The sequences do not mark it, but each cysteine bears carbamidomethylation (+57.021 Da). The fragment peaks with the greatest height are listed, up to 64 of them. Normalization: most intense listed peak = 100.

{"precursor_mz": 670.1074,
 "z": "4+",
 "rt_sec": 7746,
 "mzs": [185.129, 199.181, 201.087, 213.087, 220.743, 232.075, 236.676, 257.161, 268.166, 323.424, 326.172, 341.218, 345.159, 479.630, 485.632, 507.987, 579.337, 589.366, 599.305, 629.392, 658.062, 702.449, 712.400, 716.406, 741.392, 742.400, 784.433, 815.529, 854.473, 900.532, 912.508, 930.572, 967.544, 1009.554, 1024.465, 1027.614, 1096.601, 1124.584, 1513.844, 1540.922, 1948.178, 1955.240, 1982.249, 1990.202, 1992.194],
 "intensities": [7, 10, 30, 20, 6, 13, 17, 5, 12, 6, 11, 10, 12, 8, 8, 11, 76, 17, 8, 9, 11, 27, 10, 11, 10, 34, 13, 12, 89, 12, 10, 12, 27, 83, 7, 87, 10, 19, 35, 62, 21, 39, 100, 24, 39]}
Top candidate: LDRDVLAALECAIIDPGLYPAVHR 90%
Elemental formula: C119H193N33O35S; Precursor mass error: -2.0 ppm; Intensity explained: 33%; Bonds covered: 8 of 23; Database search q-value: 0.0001; Measured neutral mass: 2676.400 Da
Marked peaks:
PGL internal 268.17
IDP internal 326.17
CAI internal 345.16
y5 579.34
b6 712.40
y6 742.40
b8 854.47
y8 912.51
y9 1009.55
b10 1096.60
y10 1124.58

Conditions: The sample was prepared from Rattus norvegicus. NGF-differentiated PC12 cells were lysed in 8 M urea, reduced, alkylated and digested with trypsin/Lys-C; phosphopeptides were enriched with TiO2. Nano-LC on a PepMap C18 column, 180 min gradient, Q Exactive, label-free quantification. Digestion enzyme: trypsin. Spectrometer: Q Exactive.